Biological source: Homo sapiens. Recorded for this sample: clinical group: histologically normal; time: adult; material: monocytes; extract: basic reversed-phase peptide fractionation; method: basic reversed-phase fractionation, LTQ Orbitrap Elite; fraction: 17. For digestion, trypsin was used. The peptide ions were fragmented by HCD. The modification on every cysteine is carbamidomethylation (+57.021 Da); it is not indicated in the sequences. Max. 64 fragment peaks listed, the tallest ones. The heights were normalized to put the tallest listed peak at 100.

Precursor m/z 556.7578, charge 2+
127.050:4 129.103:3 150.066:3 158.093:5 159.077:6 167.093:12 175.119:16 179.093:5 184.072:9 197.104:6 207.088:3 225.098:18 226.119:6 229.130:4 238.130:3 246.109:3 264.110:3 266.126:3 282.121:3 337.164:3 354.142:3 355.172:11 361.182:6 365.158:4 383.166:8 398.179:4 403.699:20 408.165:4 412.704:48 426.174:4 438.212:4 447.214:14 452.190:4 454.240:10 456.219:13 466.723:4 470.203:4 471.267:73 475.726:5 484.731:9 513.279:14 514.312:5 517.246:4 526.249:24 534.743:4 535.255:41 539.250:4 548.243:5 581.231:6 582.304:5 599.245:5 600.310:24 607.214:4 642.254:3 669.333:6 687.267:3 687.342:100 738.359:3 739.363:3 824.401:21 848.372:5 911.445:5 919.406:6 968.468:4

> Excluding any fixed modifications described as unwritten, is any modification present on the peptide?
Reportable modification: yes; carbamylation on the N-terminus.

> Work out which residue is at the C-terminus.
Arginine (R).

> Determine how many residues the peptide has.
The peptide has 10 residues.

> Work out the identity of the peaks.
  158.093 y1-NH3
  175.119 y1
  184.072 b2-H2O
  197.104 internal SH-CO
  207.088 internal SH-H2O
  225.098 internal SH
  226.119 internal PQ
  229.130 y2-NH3
  264.110 internal GSH-H2O
  282.121 internal GSH
  354.142 internal HSE
  398.179 a4
  403.699 y7-H2O++
  408.165 b4-H2O
  412.704 y7++
  426.174 b4
  447.214 y8-H2O++
  454.240 y4-NH3
  456.219 y8++
  471.267 y4
  475.726 y9-H2O++
  484.731 y9++
  548.243 parent-NH3++
  582.304 y5-H2O
  600.310 y5
  642.254 b6
  669.333 y6-H2O
  687.342 y6
  824.401 y7

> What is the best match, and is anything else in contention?
(carb)-TGSHSEPQAR
Est. probability: 0.99